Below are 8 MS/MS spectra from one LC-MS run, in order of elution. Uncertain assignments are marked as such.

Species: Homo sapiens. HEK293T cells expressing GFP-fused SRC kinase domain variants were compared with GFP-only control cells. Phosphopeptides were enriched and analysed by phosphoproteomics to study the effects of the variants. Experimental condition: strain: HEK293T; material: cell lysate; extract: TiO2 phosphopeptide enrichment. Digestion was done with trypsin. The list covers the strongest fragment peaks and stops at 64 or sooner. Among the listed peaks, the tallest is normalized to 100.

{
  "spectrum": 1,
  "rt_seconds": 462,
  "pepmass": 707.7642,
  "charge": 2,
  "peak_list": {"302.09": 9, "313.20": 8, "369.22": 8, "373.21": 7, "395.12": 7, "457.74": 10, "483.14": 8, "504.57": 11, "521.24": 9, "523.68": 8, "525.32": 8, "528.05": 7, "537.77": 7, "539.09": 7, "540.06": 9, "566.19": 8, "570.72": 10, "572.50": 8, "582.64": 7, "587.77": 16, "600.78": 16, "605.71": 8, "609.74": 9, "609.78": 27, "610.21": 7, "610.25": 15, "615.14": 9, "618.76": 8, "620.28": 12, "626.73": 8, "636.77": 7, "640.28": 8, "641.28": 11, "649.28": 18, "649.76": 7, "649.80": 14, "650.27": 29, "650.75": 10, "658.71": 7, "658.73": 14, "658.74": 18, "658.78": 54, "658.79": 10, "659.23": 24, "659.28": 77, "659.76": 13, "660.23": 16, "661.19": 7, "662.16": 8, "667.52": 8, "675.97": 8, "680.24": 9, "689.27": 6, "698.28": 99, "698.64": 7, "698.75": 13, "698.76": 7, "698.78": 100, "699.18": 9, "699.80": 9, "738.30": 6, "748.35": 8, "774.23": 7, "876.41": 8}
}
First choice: HDSS(+79.97)DTS(+79.97)PPRR
Confidence: long shot, 20%
Runners-up: HDS(+79.97)S(+79.97)DTSPPRR (long shot, 15%); HDS(+79.97)SDTS(+79.97)PPRR (long shot, 15%); HDSS(+79.97)DT(+79.97)SPPRR (long shot, 5%); something unlisted (toss-up, 45%)
Identified fragments for the leading candidate: 525.32 y4; 658.78 p-H3PO4 2+; 659.28 p-H3PO4 2+ M+1; 698.76 p-H2O 2+

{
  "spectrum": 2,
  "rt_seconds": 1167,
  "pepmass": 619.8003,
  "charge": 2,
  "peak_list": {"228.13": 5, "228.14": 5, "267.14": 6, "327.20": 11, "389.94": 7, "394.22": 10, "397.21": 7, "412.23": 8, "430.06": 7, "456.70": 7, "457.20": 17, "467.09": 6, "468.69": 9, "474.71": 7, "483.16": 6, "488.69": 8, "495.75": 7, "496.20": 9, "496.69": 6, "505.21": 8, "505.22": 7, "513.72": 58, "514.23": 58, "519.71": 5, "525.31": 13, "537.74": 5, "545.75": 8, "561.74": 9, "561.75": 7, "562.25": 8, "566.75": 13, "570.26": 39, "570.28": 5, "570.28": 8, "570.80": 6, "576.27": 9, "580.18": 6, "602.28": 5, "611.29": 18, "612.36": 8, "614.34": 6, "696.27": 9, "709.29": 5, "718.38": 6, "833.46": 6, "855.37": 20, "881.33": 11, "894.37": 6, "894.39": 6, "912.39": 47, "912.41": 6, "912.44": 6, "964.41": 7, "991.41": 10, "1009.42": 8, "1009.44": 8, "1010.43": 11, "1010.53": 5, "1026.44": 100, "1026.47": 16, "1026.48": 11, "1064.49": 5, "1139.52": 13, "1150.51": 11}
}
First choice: VLNGY(+79.97)SLQHK
Confidence: near certain, 99%
Modifications: phosphorylation on Y5 | Precursor mass error: +0.3 ppm | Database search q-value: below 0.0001 | Taxon: Homo sapiens | Order not fixed by the main ion series: Y5-S6, Q8-K10
Identified fragments: 267.14 y2-NH3; 327.20 b3; 394.22 y3-H2O; 412.23 y3; 456.70 y7 2+; 505.21 y8-NH3 2+; 513.72 y8 2+; 514.23 y8 2+ M+1; 525.31 y4; 537.74 b9-H2O 2+; 561.75 y9-NH3 2+; 562.25 y9-NH3 2+ M+1; 570.26 y9 2+; 611.29 p-NH3 2+; 696.27 b6-H2O; 855.37 y6; 894.39 y7-H2O; 912.39 y7; 1009.42 y8-NH3; 1026.44 y8; 1139.52 y9

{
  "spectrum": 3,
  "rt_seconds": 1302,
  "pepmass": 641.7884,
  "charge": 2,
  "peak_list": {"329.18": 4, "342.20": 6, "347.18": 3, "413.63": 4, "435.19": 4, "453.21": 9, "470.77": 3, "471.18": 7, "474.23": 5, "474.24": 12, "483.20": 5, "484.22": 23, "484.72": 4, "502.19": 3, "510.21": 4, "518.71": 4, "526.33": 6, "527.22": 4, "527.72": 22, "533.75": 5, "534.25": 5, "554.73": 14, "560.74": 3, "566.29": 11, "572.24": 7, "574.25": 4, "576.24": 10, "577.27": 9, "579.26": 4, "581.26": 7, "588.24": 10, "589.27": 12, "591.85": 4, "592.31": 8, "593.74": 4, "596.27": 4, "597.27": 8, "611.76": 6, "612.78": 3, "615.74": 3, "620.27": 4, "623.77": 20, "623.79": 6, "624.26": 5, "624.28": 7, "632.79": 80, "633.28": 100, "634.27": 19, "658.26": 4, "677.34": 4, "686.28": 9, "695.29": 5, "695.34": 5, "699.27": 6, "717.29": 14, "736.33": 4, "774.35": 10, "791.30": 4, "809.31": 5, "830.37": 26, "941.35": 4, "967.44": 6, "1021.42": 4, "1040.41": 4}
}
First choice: ESVHLETY(+79.97)PK
Confidence: near certain, 99%
Modifications: phosphorylation on Y8 | Precursor mass error: -1.5 ppm | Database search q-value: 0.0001 | Taxon: Homo sapiens | Order not fixed by the main ion series: T7-K10
Identified fragments: 435.19 b4-H2O; 453.21 b4; 484.22 y7 2+; 533.75 y8 2+; 534.25 y8 2+ M+1; 566.29 b5; 577.27 y9 2+; 588.24 y4; 632.79 p-H2O 2+; 633.28 p-NH3 2+; 695.34 b6; 699.27 y5-H2O; 717.29 y5; 830.37 y6; 967.44 y7; 1021.42 b8-H2O

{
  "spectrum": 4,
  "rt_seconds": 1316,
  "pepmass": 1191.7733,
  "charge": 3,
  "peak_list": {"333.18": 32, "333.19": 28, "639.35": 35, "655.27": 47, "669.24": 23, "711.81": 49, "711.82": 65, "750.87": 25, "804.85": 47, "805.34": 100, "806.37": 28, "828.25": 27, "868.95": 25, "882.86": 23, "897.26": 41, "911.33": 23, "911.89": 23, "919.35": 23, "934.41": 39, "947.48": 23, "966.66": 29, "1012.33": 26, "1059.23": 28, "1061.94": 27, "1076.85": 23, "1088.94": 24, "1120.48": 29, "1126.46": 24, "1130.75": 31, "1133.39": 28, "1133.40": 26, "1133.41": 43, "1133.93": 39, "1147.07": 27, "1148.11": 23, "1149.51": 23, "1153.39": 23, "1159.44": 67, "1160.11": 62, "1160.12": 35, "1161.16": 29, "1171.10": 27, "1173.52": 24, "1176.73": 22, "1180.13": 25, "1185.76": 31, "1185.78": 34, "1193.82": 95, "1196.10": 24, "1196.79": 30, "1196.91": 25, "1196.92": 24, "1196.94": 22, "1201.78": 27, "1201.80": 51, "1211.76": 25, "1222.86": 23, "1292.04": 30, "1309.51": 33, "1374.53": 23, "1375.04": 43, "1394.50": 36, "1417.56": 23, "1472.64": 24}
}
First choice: EGGGDSS(+79.97)ASS(+79.97)PTEEEQEQGEIGAC(+57.02)SDEGTAQEGK
Confidence: long shot, 25%
Runners-up: EGGGDS(+79.97)SASS(+79.97)PTEEEQEQGEIGAC(+57.02)SDEGTAQEGK (long shot, 20%); EGGGDSSAS(+79.97)S(+79.97)PTEEEQEQGEIGAC(+57.02)SDEGTAQEGK (long shot, 20%); EGGGDSS(+79.97)AS(+79.97)SPTEEEQEQGEIGAC(+57.02)SDEGTAQEGK (long shot, 5%); something unlisted (long shot, 30%)
Identified fragments for the leading candidate: 333.18 y3; 655.27 y13 2+; 711.81 y14 2+; 804.85 y16 2+; 828.25 b9; 897.26 b10-H3PO4; 934.41 y9; 1061.94 y20 2+; 1126.46 y21 2+; 1185.76 p-H2O 3+; 1309.51 y13

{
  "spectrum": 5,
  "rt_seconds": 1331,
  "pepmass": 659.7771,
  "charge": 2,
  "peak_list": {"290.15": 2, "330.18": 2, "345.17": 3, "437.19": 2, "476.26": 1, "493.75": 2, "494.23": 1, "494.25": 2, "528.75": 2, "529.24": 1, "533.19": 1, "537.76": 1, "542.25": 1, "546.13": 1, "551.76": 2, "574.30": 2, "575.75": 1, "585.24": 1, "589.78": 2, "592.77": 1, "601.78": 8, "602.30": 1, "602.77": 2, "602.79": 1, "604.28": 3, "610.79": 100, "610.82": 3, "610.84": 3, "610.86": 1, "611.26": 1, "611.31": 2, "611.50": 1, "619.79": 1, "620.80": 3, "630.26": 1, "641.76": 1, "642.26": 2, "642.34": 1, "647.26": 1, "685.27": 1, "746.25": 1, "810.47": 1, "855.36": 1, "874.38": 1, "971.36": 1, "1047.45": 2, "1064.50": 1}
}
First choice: FSLS(+79.97)DDQRDR
Confidence: very likely, 95%
Modifications: phosphorylation on S4 | Precursor mass error: +3.5 ppm | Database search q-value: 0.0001 | Taxon: Homo sapiens | Order not fixed by the main ion series: F1-L3, S4-D5, Q7-R8, D9-R10
Identified fragments: 290.15 y2; 330.18 b3-H2O; 345.17 y5 2+; 437.19 y7-H3PO4 2+; 493.75 y8-H3PO4 2+; 494.25 y8-H3PO4 2+ M+1; 574.30 y4; 610.79 p-H3PO4 2+; 647.26 b6-H3PO4; 971.36 y7

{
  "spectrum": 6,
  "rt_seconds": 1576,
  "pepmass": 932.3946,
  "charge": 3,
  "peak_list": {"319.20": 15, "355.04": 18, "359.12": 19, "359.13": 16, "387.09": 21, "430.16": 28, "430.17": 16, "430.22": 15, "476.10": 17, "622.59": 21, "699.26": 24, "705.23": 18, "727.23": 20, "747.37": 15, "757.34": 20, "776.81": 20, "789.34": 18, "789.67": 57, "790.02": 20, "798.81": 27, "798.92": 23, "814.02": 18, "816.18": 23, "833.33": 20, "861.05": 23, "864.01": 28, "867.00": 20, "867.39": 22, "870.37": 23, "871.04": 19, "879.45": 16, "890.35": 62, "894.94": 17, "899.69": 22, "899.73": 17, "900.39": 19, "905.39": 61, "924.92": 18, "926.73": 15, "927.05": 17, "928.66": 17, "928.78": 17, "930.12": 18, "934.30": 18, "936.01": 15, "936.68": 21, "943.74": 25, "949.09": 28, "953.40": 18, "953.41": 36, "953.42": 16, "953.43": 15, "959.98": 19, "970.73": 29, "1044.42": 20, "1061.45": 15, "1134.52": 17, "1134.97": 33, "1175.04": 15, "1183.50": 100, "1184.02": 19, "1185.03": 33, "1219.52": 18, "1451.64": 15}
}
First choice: GEGDAPFSEPGTTSTQRPS(+79.97)S(+79.97)PETATK
Confidence: toss-up, 40%
Runners-up: GEGDAPFSEPGTTS(+79.97)TQRPSS(+79.97)PETATK (long shot, 10%); GEGDAPFSEPGTTSTQRPSS(+79.97)PET(+79.97)ATK (long shot, 10%); GEGDAPFSEPGTTST(+79.97)QRPSS(+79.97)PETATK (long shot, 5%); something unlisted (long shot, 35%)
Identified fragments for the leading candidate: 319.20 y3; 359.12 b4; 430.16 b5; 870.37 y24 3+; 890.35 b9; 899.73 p-H3PO4 3+; 926.73 p-NH3 3+; 953.41 y17 2+; 1044.42 b11; 1061.45 y19 2+; 1134.52 y21-H3PO4 2+; 1134.97 y20 2+; 1183.50 y21 2+; 1451.64 y13-H3PO4

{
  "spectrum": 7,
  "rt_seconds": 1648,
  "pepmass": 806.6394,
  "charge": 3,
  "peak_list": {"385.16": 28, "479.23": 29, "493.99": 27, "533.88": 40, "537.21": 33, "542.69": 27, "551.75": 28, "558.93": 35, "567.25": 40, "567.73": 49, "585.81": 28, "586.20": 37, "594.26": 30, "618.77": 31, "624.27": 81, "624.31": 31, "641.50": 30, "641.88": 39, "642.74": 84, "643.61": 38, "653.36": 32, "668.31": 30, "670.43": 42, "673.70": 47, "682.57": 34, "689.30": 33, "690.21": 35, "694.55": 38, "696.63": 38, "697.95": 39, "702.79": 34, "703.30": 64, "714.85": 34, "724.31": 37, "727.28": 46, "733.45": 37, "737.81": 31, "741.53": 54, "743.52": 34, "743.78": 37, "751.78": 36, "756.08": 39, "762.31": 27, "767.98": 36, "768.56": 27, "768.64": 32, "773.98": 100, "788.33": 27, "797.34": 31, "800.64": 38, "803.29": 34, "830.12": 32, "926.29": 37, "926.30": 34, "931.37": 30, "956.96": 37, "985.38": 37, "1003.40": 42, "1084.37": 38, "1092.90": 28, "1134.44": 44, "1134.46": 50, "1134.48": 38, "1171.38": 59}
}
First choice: RDDIEDGDSMISSATSDT(+79.97)GS(+79.97)AK
Confidence: toss-up, 40%
Runners-up: RDDIEDGDSMISSATS(+79.97)DT(+79.97)GSAK (long shot, 20%); RDDIEDGDSMISSATS(+79.97)DTGS(+79.97)AK (long shot, 20%); something unlisted (long shot, 20%)
Identified fragments for the leading candidate: 537.21 y11-H3PO4 2+; 542.69 y10 2+; 567.73 b10 2+; 586.20 y11 2+; 624.27 b11 2+; 642.74 y12 2+; 702.79 b13-NH3 2+; 727.28 b6-NH3; 737.81 b14-H2O 2+; 751.78 y14 2+; 773.98 p-H3PO4 3+; 788.33 b15-H2O 2+; 797.34 b15 2+; 800.64 p-H2O 3+; 926.29 y8; 985.38 b9-H2O; 1003.40 b9; 1084.37 y10; 1134.44 b10; 1171.38 y11

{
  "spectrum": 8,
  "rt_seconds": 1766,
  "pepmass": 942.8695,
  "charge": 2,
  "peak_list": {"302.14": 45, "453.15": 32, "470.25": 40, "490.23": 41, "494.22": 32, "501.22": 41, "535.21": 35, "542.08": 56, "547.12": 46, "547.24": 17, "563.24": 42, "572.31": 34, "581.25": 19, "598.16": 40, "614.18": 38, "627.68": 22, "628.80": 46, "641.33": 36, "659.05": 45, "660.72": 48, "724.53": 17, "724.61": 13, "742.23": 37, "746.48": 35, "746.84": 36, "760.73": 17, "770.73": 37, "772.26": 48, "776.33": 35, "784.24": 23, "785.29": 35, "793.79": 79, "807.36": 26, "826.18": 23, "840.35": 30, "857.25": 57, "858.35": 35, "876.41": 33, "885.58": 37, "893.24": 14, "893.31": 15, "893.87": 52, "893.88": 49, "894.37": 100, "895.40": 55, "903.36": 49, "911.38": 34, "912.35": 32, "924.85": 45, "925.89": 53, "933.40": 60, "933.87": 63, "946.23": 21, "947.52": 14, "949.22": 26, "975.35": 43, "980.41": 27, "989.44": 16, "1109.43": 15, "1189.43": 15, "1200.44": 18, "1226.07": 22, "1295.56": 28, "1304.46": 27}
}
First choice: TGFSTSPES(+79.97)PY(+79.97)THWK
Confidence: likely, 70%
Runners-up: TGFSTSPES(+79.97)PYT(+79.97)HWK (long shot, 10%); TGFSTSPESPY(+79.97)T(+79.97)HWK (long shot, 5%)
Taxon: Homo sapiens
Identified fragments for the leading candidate: 470.25 y3; 494.22 b5; 563.24 b6-H2O; 581.25 b6; 807.36 b8; 893.88 p-H3PO4 2+; 911.38 y6; 980.41 y7-H3PO4; 1109.43 y8-H3PO4; 1304.46 y9